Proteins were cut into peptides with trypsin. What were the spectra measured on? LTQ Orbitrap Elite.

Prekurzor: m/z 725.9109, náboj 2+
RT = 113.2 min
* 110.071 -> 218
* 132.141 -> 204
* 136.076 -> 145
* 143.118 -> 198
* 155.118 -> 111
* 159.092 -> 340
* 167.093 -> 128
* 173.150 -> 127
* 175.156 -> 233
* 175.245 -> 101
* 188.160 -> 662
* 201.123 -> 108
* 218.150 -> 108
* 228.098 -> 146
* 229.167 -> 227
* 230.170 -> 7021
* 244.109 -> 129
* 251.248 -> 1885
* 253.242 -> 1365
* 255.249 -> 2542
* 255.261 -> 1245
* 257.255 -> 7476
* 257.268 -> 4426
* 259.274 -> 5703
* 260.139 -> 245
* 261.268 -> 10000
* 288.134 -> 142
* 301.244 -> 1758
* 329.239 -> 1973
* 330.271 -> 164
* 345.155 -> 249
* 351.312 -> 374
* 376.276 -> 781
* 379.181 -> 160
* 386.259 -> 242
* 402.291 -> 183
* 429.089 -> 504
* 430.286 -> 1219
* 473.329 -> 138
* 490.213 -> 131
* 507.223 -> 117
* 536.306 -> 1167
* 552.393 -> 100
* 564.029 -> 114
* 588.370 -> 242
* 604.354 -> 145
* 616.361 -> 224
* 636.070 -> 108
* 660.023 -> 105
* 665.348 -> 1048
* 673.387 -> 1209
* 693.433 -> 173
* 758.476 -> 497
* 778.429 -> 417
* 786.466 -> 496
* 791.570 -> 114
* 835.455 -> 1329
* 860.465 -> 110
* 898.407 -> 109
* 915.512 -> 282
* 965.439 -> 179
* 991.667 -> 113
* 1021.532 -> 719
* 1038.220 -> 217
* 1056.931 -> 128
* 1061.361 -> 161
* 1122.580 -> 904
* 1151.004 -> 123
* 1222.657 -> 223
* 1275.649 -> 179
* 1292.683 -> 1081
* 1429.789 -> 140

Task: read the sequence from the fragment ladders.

With m/z 725.9109 and charge 2+, the precursor has a neutral mass of 1449.807 Da.

In the y series, reading runs from the C-terminus and begins at water plus a proton (19.018):
y1 376.276: +357.258 = K(+229.16)
y2 536.306: +160.030 = C(+57.02)
y3 665.348: +129.042 = E
y4 778.429: +113.081 = L/I
y5 835.455: +57.026 = G
y6 1021.532: +186.077 = W
y7 1122.580: +101.048 = T
The gap from the last y ion to the whole peptide (MH+) is 328.23, which corresponds to V with the terminal +229.16

b series (read from the N-terminus; start 1.007, a proton):
b1 329.239: +328.232 = V with the terminal +229.16
b2 430.286: +101.047 = T
b3 616.361: +186.075 = W
b4 673.387: +57.026 = G
b5 786.466: +113.079 = L/I
b6 915.512: +129.046 = E
Subtracting water and the last b ion from MH+: 517.29 = a gap that could be C(+57.02) + K(+229.16)

The matched peptide is (tmt)-VTWGIEC(cam)K(tmt), calculated mass 1449.806 Da. The masses do not tell L from I, so that choice is not read from the ladders.

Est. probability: 99%
Ions assigned: 159.092 = immonium W | 230.170 = intact tag | 301.244 = a1+ | 329.239 = b1+ | 345.155 = TWG internal | 376.276 = y1+ | 402.291 = a2+ | 430.286 = b2+ | 536.306 = y2+ | 588.370 = a3+ | 616.361 = b3+ | 665.348 = y3+ | 673.387 = b4+ | 758.476 = a5+ | 778.429 = y4+ | 786.466 = b5+ | 835.455 = y5+ | 915.512 = b6+ | 1021.532 = y6+ | 1122.580 = y7+